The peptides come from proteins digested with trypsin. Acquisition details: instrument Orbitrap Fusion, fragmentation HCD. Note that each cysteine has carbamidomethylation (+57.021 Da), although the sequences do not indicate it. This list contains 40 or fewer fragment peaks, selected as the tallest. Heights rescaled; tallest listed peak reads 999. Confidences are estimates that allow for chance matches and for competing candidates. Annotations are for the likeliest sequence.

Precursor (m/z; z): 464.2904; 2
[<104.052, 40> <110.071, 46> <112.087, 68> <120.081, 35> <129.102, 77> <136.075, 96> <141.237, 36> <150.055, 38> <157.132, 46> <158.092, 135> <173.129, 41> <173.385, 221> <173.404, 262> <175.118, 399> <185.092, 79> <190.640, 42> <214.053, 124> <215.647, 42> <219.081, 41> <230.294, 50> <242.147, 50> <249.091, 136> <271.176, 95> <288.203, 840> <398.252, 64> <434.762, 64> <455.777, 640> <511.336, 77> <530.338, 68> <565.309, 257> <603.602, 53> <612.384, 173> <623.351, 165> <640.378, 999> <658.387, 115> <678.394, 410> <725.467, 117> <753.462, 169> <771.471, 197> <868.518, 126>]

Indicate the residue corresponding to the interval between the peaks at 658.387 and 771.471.
The gap is 113.084, which matches leucine or isoleucine (L/I), residue mass 113.084.

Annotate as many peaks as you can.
{"112.087": "Imm-R-NH3", "158.092": "y1-NH3", "175.118": "y1", "271.176": "y2-NH3", "288.203": "y2", "398.252": "b3", "455.777": "p-NH3++", "511.336": "b4", "612.384": "a5", "623.351": "b5-NH3", "640.378": "b5", "658.387": "y5", "725.467": "a6", "753.462": "b6", "771.471": "y6"}

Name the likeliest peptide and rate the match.
RLQLELR [very strong, 99%]

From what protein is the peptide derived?
Coproheme decarboxylase (FEAC_07300, A0A0D8FWF2), residues 90 to 96.

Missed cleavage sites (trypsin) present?
Missed after R1; count 1.

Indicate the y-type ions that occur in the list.
y1, y2, y5 and y6.

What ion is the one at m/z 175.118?
m/z 175.118 is due to y1, that is, the last residue (R), charge 1+.